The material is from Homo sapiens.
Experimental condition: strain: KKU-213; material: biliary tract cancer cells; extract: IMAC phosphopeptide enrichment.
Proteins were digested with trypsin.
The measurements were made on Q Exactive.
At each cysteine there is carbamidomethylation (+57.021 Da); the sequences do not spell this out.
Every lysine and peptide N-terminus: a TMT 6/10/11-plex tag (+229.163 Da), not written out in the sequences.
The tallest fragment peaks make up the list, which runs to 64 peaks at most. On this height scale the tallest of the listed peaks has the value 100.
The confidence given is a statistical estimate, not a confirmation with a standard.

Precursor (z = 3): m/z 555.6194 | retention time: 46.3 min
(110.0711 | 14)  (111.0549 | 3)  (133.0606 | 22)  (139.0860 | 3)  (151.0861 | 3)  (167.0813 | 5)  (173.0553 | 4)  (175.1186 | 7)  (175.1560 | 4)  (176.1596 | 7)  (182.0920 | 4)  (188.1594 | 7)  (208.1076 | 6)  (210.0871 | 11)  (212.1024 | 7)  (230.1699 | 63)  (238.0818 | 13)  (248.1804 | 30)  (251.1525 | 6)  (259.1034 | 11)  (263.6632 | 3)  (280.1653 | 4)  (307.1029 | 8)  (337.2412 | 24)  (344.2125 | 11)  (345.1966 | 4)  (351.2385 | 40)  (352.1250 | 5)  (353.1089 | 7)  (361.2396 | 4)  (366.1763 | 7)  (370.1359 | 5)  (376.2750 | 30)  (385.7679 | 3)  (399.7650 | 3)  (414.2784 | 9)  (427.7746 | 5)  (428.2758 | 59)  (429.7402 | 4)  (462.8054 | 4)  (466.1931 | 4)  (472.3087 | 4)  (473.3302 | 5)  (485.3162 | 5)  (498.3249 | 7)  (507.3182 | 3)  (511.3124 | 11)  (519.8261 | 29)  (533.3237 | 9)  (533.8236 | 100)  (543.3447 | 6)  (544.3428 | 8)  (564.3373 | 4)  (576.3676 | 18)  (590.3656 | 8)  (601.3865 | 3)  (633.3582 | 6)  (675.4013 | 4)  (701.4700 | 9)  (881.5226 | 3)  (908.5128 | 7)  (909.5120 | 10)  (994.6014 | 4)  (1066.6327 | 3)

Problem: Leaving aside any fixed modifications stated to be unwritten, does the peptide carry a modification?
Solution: Yes, modified as follows: phosphorylation on S9.

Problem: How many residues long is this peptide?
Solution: Its length is 11 residues.

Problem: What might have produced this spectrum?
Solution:
1. NKPGPNIES(ph)GN (prob. 99%)

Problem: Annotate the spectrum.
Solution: y_1 at 133.0606, y_2-NH3 at 173.0553, cleaved tag at 230.1699, y_3-H3PO4 at 259.1034, b_1 at 344.2125, b_2++ at 351.2385, internal PGPN at 366.1763, b_3++ at 399.7650, b_4++ at 428.2758, b_6++ at 533.8236, b_7++ at 590.3656, b_2 at 701.4700, b_6 at 1066.6327

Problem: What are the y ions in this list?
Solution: y1.

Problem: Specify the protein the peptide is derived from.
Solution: Eukaryotic translation initiation factor 5B (EIF5B, O60841), residues 206 to 216.

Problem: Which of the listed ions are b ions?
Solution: b1, b2, b3, b4, b6 and b7.

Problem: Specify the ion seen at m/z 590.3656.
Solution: The ion b_7++ accounts for m/z 590.3656: the first 7 residues (NKPGPNI), charge 2+.